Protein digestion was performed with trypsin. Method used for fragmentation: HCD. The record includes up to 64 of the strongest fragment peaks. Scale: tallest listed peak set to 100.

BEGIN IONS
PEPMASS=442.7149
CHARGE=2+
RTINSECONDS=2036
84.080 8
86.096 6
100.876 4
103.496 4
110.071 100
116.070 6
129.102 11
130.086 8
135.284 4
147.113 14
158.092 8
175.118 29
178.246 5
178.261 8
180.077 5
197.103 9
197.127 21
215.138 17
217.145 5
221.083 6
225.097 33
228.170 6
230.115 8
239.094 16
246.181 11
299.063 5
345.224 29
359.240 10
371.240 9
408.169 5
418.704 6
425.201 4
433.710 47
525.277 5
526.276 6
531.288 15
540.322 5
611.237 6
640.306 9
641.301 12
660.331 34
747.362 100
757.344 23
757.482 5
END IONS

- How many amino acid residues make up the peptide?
  Residue count: 8.

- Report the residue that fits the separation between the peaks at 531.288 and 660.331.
  gap=129.043; residue=glutamate (E); residue mass=129.043

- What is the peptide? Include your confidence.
  HSEADAVR
Assignment confidence: 0.99
Could also be: -

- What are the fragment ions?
  110.071 immonium H, 158.092 y1-NH3, 175.118 y1, 197.103 a2, 225.097 b2, 345.224 y3, 433.710 precursor-H2O 2+, 531.288 y5, 611.237 b6, 660.331 y6, 747.362 y7

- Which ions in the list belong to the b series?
  b2 and b6.

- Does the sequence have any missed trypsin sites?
  It has none.

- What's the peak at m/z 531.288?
  m/z: 531.288 | Ion: y5 | Description: the last 5 residues (ADAVR), charge 1+